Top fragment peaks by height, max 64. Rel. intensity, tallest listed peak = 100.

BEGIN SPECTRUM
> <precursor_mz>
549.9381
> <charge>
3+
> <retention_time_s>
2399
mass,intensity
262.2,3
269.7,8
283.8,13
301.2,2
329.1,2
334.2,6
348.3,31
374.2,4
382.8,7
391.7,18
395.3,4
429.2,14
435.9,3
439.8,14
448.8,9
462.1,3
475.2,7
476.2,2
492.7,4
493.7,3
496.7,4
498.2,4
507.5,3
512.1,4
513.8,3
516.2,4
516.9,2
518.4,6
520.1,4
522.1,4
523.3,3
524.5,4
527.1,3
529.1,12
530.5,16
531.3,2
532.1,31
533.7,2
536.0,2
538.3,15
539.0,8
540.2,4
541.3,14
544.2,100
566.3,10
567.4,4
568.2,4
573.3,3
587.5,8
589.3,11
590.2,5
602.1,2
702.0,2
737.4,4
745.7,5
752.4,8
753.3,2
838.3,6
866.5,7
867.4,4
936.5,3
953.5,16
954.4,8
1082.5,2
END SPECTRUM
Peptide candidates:
* [TMT6plex]-AQHESNYNTQAR | almost certain, 99%
Chemical formula: C65[13C]4H107N22[15N]O24
Error: -2.4 ppm
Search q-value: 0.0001
Observed mass: 1646.792 Da
Peptide ends: one end was not made by the enzyme
Explained peaks:
- p-H2O³⁺, 544.2
- b4²⁺, 348.3
- b5²⁺, 391.7
- y8, 953.5
- b7²⁺, 530.5
- a3, 538.3
- b2, 429.2
- b6-H2O²⁺, 439.8
- b3²⁺, 283.8
- y5, 589.3
- b3, 566.3
- b6²⁺, 448.8
- b8²⁺, 587.5
- y6, 752.4
- y8 isotope, 954.4
- y7, 866.5
- y4, 475.2
- y5 isotope, 590.2
- b11²⁺, 737.4
- b3 isotope, 567.4
- y3, 374.2
- y7 isotope, 867.4
- y9, 1082.5
- y6 isotope, 753.3
- y4 isotope, 476.2
- b1, 301.2

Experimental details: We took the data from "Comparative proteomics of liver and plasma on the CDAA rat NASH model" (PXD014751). The analysed material came from Rattus norvegicus. Experimental condition: strain: Han Wistar (RjHan:WI); time: 12 weeks on diet; diet: CDAA and CSAA animals mixed in one TMT plex. Peptides were generated by digestion with trypsin. The peptide ions were fragmented by CID; the mass spectrometer was Orbitrap Fusion Lumos. Fragments were measured at unit resolution, so match them within 0.5 m/z.